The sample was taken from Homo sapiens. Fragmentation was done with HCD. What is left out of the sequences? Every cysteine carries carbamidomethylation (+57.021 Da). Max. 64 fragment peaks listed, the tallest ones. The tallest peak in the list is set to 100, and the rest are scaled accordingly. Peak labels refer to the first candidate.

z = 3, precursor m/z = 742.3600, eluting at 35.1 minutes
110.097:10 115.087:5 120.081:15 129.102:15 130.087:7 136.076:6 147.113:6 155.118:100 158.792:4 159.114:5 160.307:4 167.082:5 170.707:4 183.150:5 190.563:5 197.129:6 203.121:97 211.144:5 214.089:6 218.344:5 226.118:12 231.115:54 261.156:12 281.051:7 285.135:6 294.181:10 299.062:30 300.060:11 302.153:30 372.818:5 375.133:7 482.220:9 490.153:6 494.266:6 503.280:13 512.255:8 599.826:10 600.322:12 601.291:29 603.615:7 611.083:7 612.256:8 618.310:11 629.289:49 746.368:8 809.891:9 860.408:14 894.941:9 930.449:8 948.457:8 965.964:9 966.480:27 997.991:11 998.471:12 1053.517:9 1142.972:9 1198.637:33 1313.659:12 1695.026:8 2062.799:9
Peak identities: 147.113 = y1 +K, 261.156 = y2 +N, 503.280 = y4 +EI, 618.310 = y5 +D, 746.368 = y6 +Q, 860.408 = y7 +N, 1198.637 = y10 +PLK, 599.826 = y10^2, 1313.659 = y11 +D, 997.991 = y18^2, 231.115 = b2 +VM, 302.153 = b3 +A, 129.102 = y1-H2O, 130.087 = y1-NH3, 601.291 = y5-NH3, 203.121 = a2, 183.150 = internal PL-CO, 211.144 = internal PL, 120.081 = imm. F
Best candidate: VMAASM[Oxidation]SAFDPLKNQDEINK
Conf.: very high
Modifications: oxidation on M6
Formula: C94H153N25O33S2
Monoisotopic mass: 2224.0504 Da
Share of listed intensity explained: 44%
Source protein: Protein TFG (TFG, Q92734)
Protein positions: 160-179
Organism: Homo sapiens
Measured neutral mass: 2224.058 Da
Stretches of unproven order: V1-M2, A4-F9, P11-K13, E17-I18